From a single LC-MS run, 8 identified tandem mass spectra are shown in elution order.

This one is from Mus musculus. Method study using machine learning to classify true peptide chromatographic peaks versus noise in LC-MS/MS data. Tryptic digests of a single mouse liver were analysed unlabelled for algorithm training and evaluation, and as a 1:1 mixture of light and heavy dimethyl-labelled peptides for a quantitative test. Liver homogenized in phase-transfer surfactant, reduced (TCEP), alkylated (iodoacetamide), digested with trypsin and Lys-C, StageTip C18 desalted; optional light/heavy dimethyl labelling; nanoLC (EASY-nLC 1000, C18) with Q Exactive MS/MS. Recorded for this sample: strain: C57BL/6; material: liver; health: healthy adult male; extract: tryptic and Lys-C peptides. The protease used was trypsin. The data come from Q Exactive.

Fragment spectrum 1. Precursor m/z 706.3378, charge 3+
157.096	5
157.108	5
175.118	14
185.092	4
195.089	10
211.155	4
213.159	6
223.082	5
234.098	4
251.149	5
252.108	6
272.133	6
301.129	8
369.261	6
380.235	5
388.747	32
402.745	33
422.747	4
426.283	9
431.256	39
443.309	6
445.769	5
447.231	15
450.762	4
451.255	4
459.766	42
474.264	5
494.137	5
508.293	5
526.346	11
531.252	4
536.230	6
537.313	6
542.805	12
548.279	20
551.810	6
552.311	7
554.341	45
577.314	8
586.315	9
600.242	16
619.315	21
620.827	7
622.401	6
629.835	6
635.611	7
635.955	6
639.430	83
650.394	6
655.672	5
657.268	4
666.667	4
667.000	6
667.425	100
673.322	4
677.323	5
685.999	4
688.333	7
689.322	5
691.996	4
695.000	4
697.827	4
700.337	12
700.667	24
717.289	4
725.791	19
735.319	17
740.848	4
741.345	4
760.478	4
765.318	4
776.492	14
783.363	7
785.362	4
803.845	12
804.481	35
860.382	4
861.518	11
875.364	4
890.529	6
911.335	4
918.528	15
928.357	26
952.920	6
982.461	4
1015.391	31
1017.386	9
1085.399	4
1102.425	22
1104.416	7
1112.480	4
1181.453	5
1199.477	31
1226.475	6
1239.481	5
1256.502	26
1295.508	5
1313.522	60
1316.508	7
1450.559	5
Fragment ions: 157.096 -> int PS-CO; 157.108 -> y1-H2O; 175.118 -> y1; 185.092 -> int PS; 195.089 -> int HG; 213.159 -> int VL; 251.149 -> int LH; 252.108 -> int HGG; 272.133 -> y2-NH3; 369.261 -> b3; 402.745 -> b7++; 422.747 -> b8-NH3++; 426.283 -> b4; 431.256 -> b8++; 447.231 -> y4; 450.762 -> b9-H2O++; 451.255 -> b9-NH3++; 459.766 -> b9++; 494.137 -> int PSSC(+119.00); 508.293 -> b10++; 526.346 -> a5; 531.252 -> y5-NH3; 537.313 -> b5-NH3; 542.805 -> b11-H2O++; 548.279 -> y5; 551.810 -> b11++; 552.311 -> b11++ iso1; 554.341 -> b5; 586.315 -> b12-H2O++; 600.242 -> y11++; 619.315 -> y6; 639.430 -> a6; 650.394 -> b6-NH3; 657.268 -> y13++; 667.425 -> b6; 688.333 -> y7-H2O; 689.322 -> y7-NH3; 700.337 -> precursor-H2O+++; 700.667 -> precursor-NH3+++; 725.791 -> y14++; 740.848 -> b14-H2O++; 741.345 -> b14-H2O++ iso1; 776.492 -> a7; 785.362 -> b15++; 804.481 -> b7; 890.529 -> a9; 911.335 -> y8-NH3; 918.528 -> b9; 928.357 -> y8; 1015.391 -> y9; 1085.399 -> y10-NH3; 1102.425 -> y10; 1199.477 -> y11; 1239.481 -> y12-NH3; 1256.502 -> y12; 1295.508 -> y13-H2O; 1313.522 -> y13
Proposed peptide: RVLGQLHGGPSSC(+119.00)SATGTNR, probable

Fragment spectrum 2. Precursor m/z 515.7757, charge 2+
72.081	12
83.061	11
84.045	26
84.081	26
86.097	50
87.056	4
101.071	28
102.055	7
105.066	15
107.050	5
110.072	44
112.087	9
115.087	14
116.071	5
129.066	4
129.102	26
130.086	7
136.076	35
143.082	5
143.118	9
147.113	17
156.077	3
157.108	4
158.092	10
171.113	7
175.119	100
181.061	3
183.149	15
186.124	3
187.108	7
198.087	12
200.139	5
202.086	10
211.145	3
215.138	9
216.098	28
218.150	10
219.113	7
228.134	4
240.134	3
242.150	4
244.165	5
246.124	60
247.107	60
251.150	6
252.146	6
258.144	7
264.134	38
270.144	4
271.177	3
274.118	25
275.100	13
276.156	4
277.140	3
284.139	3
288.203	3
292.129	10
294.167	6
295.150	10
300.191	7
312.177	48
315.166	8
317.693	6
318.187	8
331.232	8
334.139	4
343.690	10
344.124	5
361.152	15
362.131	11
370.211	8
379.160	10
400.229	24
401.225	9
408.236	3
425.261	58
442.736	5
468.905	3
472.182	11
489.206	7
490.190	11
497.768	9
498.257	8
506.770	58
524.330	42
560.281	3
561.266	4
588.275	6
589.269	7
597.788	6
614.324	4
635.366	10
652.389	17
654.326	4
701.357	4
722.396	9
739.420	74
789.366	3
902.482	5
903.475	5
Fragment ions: 72.081 -> immonium V; 84.045 -> immonium Q-NH3; 86.097 -> immonium L/I; 101.071 -> a1; 110.072 -> immonium H; 112.087 -> immonium R-NH3; 136.076 -> immonium Y; 157.108 -> y1-H2O; 158.092 -> y1-NH3; 175.119 -> y1; 198.087 -> int SQ-H2O; 200.139 -> int QV-CO; 216.098 -> int SQ; 228.134 -> int QV; 251.150 -> int IH; 264.134 -> a2; 274.118 -> b2-H2O; 275.100 -> b2-NH3; 292.129 -> b2; 294.167 -> y2-H2O; 295.150 -> y2-NH3; 312.177 -> y2; 315.166 -> int SQV; 318.187 -> y5-NH3++; 361.152 -> b3-H2O; 362.131 -> b3-NH3; 370.211 -> y6++; 379.160 -> b3; 408.236 -> y3-NH3; 425.261 -> y3; 442.736 -> y7-H2O++; 489.206 -> b4-H2O; 490.190 -> b4-NH3; 506.770 -> precursor-H2O++; 524.330 -> y4; 588.275 -> b5-H2O; 635.366 -> y5-NH3; 652.389 -> y5; 701.357 -> b6-H2O; 722.396 -> y6-NH3; 739.420 -> y6; 902.482 -> y7
Proposed peptide: QYSQVIHR, secure

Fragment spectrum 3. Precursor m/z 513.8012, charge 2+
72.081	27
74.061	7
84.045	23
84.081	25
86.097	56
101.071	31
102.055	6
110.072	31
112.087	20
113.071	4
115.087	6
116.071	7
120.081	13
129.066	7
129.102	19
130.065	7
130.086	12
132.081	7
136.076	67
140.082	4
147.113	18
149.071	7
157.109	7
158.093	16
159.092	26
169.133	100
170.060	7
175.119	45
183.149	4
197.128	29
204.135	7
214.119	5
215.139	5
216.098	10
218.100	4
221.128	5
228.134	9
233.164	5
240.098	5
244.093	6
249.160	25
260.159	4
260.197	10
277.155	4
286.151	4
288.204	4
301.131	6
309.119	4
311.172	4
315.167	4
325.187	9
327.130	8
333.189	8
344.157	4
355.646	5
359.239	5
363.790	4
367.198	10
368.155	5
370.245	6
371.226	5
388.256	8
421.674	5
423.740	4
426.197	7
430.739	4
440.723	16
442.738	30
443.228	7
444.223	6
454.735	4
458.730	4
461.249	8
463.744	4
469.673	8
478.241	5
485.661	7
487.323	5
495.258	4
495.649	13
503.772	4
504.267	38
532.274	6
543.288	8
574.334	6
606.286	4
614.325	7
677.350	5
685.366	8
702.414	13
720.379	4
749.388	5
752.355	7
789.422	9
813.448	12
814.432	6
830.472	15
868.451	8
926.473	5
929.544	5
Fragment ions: 72.081 -> immonium V; 84.045 -> immonium Q-NH3; 84.081 -> immonium K-NH3; 86.097 -> immonium L/I; 101.071 -> immonium Q; 129.102 -> y1-H2O; 130.086 -> y1-NH3; 147.113 -> y1; 169.133 -> a2; 197.128 -> b2; 260.197 -> y2; 315.167 -> int VQS; 325.187 -> b3; 344.157 -> int QSQ; 370.245 -> y3-H2O; 371.226 -> y3-NH3; 388.256 -> y3; 443.228 -> int VQSQ; 487.323 -> y4; 702.414 -> y6; 749.388 -> b7-H2O; 813.448 -> y7-NH3; 830.472 -> y7; 929.544 -> y8
Proposed peptide: PVQSQVQLK, secure

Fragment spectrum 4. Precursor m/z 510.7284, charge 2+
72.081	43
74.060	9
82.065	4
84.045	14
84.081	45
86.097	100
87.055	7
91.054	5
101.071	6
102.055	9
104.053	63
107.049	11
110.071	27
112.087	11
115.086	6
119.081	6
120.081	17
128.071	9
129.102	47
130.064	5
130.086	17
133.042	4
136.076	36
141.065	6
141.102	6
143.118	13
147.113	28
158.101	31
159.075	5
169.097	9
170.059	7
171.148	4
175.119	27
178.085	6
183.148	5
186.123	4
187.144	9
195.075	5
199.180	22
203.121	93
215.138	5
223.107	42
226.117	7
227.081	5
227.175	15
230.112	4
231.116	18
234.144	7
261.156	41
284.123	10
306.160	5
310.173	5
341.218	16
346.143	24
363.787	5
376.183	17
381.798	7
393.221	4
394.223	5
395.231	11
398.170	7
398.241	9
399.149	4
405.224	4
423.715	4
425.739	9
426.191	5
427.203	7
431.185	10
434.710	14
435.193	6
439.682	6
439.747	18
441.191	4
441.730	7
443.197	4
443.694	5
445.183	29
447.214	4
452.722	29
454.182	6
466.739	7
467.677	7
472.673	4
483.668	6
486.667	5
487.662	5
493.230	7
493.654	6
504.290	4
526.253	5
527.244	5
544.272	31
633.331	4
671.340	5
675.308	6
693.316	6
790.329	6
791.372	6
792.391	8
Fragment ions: 72.081 -> immonium V; 84.081 -> immonium K-NH3; 87.055 -> immonium N; 104.053 -> immonium M; 129.102 -> y1-H2O; 130.086 -> y1-NH3; 147.113 -> y1; 203.121 -> a2; 231.116 -> b2; 261.156 -> y2; 284.123 -> int PAN(+0.98); 346.143 -> b3; 376.183 -> y3; 398.170 -> int PAN(+0.98)N; 443.197 -> int VDMP; 527.244 -> y5-NH3; 544.272 -> y5; 675.308 -> y6
Proposed peptide: MVDMPAN(+0.98)NK, probable

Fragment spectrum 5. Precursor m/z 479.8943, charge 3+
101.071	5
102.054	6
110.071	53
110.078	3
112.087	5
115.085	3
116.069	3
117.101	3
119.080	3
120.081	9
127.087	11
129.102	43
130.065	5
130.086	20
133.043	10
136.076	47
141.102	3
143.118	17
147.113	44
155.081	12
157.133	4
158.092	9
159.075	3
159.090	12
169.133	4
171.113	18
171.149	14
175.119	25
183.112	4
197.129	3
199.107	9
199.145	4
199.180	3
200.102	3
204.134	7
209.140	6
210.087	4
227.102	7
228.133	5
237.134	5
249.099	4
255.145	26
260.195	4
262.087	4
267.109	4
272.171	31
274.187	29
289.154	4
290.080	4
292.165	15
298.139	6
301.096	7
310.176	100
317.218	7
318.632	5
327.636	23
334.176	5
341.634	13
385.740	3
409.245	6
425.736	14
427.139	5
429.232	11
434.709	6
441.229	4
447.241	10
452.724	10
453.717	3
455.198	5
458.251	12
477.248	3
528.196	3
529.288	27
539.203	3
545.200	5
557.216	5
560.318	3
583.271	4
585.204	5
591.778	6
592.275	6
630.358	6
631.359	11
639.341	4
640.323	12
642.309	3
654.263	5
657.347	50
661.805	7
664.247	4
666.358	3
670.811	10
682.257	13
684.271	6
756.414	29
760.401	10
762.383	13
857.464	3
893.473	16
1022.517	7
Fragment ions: 101.071 -> immonium Q; 102.054 -> immonium E; 110.071 -> immonium H; 112.087 -> immonium R-NH3; 127.087 -> a2; 133.043 -> immonium C(cam); 155.081 -> b2; 158.092 -> y1-NH3; 159.090 -> immonium W; 175.119 -> y1; 228.133 -> a3; 255.145 -> y2-NH3; 272.171 -> y2; 341.634 -> b6++; 427.139 -> int C(+57.02)EH; 441.229 -> y3-NH3; 447.241 -> y7++; 455.198 -> b8++; 458.251 -> y3; 529.288 -> y4; 545.200 -> b5; 591.778 -> y9++; 592.275 -> y9++ iso1; 640.323 -> y5-NH3; 654.263 -> a6; 657.347 -> y5; 661.805 -> y11-H2O++; 664.247 -> b6-H2O; 670.811 -> y11++; 682.257 -> b6; 756.414 -> y6; 893.473 -> y7; 1022.517 -> y8
Proposed peptide: PGTC(+57.02)EHVQAWPR, secure

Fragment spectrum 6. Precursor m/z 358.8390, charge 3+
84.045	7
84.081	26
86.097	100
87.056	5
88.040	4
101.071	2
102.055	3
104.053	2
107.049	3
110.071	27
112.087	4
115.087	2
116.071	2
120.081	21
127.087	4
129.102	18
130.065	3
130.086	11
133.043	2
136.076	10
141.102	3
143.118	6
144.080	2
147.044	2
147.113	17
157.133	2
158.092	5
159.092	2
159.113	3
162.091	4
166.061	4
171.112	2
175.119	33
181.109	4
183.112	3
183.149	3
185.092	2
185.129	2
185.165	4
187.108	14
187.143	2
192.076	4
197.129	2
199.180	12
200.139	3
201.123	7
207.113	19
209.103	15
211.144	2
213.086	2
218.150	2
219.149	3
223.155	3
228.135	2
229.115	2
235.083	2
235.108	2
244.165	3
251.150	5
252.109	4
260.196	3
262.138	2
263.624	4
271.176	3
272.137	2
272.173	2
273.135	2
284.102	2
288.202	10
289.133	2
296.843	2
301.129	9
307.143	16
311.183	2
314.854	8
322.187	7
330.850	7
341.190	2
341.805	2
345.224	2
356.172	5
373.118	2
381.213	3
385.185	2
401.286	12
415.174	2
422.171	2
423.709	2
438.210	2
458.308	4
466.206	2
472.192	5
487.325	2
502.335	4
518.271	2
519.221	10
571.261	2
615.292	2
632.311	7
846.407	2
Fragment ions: 84.081 -> immonium K-NH3; 86.097 -> immonium L/I; 88.040 -> immonium D; 110.071 -> immonium H; 120.081 -> immonium F; 129.102 -> y1-H2O; 130.086 -> y1-NH3; 133.043 -> immonium C(cam); 147.113 -> y1; 207.113 -> a2; 235.108 -> b2; 289.133 -> y2-H2O; 307.143 -> y2; 322.187 -> int AHL; 356.172 -> int FAH; 373.118 -> int PDC(+57.02); 385.185 -> y6++; 422.171 -> y3; 519.221 -> y4; 632.311 -> y5
Proposed peptide: SFAHLPDC(+57.02)K, secure

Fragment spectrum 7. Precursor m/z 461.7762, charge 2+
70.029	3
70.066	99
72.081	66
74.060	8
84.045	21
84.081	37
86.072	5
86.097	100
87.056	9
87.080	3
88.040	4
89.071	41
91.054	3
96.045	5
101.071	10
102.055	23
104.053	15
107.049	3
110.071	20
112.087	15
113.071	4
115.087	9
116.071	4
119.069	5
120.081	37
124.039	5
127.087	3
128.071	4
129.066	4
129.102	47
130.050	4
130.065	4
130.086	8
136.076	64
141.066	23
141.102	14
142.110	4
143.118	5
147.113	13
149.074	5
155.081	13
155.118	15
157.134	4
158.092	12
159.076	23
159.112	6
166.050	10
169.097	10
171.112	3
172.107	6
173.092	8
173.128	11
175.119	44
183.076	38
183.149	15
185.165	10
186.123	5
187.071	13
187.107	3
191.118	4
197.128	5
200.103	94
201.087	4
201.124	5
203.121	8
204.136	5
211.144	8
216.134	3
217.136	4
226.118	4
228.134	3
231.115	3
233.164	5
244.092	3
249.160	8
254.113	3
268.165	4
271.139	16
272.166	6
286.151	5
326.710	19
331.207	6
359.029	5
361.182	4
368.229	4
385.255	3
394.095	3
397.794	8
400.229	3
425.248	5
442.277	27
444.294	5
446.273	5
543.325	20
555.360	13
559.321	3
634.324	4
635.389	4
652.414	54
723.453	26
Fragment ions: 70.066 -> immonium P; 84.045 -> immonium Q-NH3; 86.097 -> immonium L/I; 101.071 -> immonium Q; 112.087 -> immonium R-NH3; 158.092 -> y1-NH3; 172.107 -> a2; 175.119 -> y1; 183.076 -> b2-NH3; 200.103 -> b2; 254.113 -> b3-NH3; 268.165 -> int PLG; 271.139 -> b3; 326.710 -> y6++; 368.229 -> y3-NH3; 385.255 -> y3; 425.248 -> y4-NH3; 442.277 -> y4; 555.360 -> y5; 635.389 -> y6-NH3; 652.414 -> y6; 723.453 -> y7
Proposed peptide: AQAPLGPLR, secure

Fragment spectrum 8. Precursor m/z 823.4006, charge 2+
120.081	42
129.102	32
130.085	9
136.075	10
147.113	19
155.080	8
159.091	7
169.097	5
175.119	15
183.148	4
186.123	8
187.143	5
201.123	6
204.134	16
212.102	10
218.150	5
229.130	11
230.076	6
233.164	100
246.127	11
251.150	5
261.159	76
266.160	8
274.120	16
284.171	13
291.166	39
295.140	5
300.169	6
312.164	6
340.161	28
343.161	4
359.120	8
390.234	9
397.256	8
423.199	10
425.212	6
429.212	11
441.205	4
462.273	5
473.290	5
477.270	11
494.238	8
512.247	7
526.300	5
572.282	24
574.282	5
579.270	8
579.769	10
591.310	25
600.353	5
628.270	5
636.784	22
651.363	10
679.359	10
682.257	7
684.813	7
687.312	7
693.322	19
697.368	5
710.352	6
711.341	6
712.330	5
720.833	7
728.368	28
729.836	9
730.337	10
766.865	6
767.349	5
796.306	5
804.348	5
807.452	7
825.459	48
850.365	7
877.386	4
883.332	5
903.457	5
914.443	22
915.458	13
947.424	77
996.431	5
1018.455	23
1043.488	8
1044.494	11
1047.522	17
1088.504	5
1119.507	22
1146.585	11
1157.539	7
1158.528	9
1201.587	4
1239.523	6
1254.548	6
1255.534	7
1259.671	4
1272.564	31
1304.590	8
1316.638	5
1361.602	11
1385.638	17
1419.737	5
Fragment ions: 120.081 -> immonium F; 129.102 -> y1-H2O; 130.085 -> y1-NH3; 147.113 -> y1; 159.091 -> immonium W; 186.123 -> y2-H2O; 204.134 -> y2; 230.076 -> int N(+0.98)N; 233.164 -> a2; 261.159 -> b2; 291.166 -> y3; 343.161 -> int IN(+0.98)N; 359.120 -> int N(+0.98)NE; 390.234 -> y4; 477.270 -> y5; 574.282 -> y6-NH3; 579.270 -> y10++; 579.769 -> y10++ iso1; 591.310 -> y6; 628.270 -> y11-NH3++; 636.784 -> y11++; 684.813 -> y12-NH3++; 693.322 -> y12++; 710.352 -> y7-H2O; 711.341 -> y7-NH3; 728.368 -> y7; 766.865 -> y13++; 914.443 -> y8; 1043.488 -> y9; 1157.539 -> y10; 1254.548 -> y11-H2O; 1255.534 -> y11-NH3; 1272.564 -> y11; 1385.638 -> y12
Proposed peptide: IFIN(+0.98)NEWHNSVSGK, probable; IFINN(+0.98)EWHNSVSGK, outside chance